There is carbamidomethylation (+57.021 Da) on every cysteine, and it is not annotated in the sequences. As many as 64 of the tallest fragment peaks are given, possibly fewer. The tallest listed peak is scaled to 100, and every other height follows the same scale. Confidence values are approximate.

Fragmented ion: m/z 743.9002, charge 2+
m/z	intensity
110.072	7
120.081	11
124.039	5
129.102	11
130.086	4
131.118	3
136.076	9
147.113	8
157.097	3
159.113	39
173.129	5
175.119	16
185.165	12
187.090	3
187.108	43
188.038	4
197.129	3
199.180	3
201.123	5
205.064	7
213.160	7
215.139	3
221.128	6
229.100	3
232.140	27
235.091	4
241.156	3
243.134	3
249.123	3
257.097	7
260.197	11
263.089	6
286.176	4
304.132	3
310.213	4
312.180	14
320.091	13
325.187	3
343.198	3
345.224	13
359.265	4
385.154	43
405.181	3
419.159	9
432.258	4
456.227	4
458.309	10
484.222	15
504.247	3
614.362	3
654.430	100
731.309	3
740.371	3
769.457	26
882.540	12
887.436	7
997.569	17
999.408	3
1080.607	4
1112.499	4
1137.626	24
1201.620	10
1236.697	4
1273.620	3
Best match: SVVGM(ox)DIDPVLIGR 99%
Theoretical neutral mass: 1485.7861 Da
Precursor mass error: -0.2 ppm
Intensity explained: 65%
Backbone bonds with an ion: 11 of 13
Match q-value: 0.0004
Fragment ions:
129.102,internal VG-CO
157.097,internal VG
159.113,a2+
175.119,y1+
185.165,internal VL-CO
187.108,b2+
197.129,internal PV
205.064,internal GM(ox)
213.160,internal VL
232.140,y2+
286.176,b3+
304.132,internal VGM(ox)
310.213,internal PVL
320.091,internal GM(ox)D
325.187,b4-H2O+
343.198,b4+
345.224,y3+
419.159,internal VGM(ox)D
458.309,y4+
654.430,y6+
769.457,y7+
882.540,y8+
997.569,y9+
1080.607,y10-CH4SO+
1137.626,y11-CH4SO+
1201.620,y11+
1236.697,y12-CH4SO+

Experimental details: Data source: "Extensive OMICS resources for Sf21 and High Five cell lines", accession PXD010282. Species in the dataset: Spodoptera frugiperda and Trichoplusia ni. Digested with trypsin. Fragments with a clear isotope pattern were recalculated as singly charged ions.